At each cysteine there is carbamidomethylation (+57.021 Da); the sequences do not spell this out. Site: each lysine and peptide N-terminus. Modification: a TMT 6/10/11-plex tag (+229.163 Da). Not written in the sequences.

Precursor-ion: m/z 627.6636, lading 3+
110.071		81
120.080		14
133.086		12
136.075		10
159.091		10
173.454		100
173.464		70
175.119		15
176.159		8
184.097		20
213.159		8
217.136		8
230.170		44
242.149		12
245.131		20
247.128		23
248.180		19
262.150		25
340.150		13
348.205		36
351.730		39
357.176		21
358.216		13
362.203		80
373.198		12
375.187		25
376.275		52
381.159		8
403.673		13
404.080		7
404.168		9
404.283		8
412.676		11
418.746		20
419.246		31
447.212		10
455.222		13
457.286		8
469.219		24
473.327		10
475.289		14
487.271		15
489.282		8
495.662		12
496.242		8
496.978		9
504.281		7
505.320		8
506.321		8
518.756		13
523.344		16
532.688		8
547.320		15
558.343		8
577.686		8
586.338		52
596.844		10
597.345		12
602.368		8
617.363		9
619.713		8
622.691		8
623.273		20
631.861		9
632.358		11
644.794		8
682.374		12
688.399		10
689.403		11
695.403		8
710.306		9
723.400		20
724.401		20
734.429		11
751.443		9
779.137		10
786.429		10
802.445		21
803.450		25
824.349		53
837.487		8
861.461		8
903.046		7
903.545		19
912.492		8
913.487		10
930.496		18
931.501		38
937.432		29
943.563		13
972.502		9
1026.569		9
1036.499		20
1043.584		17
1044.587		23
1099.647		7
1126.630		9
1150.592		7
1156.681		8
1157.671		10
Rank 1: no peptide assigned
A peptide near this m/z would explain some peaks: EQVHLIQNAIIESR/3 at m/z 627.03, with y1+ 175.12, y2+ 262.15, b2+ 487.27, y4+ 504.28, b3+ 586.34, y5+ 617.36, y6+ 688.40, b4+ 723.40, y7+ 802.45, y8+ 930.50, y9+ 1043.58

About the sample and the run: The sample derives from Homo sapiens. Sample details: material: sperm from semen; clinical group: normal. Proteins were cut into peptides with trypsin. For these measurements the instrument was Orbitrap Fusion and fragmentation was done by HCD.